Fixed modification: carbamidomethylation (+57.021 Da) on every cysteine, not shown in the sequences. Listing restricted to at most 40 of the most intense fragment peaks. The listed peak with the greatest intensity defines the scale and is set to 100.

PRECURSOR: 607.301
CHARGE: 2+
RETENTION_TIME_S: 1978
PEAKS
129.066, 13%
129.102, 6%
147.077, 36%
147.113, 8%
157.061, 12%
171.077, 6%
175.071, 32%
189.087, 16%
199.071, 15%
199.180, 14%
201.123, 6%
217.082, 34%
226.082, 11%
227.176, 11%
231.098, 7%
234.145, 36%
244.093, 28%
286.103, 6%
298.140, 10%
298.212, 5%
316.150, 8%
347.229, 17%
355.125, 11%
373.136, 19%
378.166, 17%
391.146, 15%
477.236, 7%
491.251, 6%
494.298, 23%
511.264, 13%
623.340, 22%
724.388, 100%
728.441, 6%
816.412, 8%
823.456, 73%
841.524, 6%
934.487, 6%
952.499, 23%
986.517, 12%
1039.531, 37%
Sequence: SSSEVTEFISK (confident, 99%)
Modifications: none; Calculated monoisotopic mass: 1212.5874 Da; Matched intensity: 85%; Cleavages seen: 9 of 10; Neutral mass: 1212.587 Da
Fragment matches: 129.102 y1-H2O+, 147.077 a2+, 147.113 y1+, 157.061 b2-H2O+, 175.071 b2+, 189.087 int. SE-CO, 199.071 int. SE-H2O, 201.123 int. VT, 217.082 int. SE, 231.098 int. TE, 234.145 y2+, 244.093 b3-H2O+, 298.140 int. SEV-H2O, 316.150 int. SEV, 347.229 y3+, 373.136 b4-H2O+, 378.166 int. TEF, 391.146 b4+, 477.236 int. VTEF, 491.251 int. TEFI, 494.298 y4+, 511.264 y9-H2O++, 623.340 y5+, 724.388 y6+, 823.456 y7+, 934.487 y8-H2O+, 952.499 y8+, 1039.531 y9+

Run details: Recorded for this sample: run type: standard. Peptides were fragmented with HCD. Origin: chemical peptide synthesis.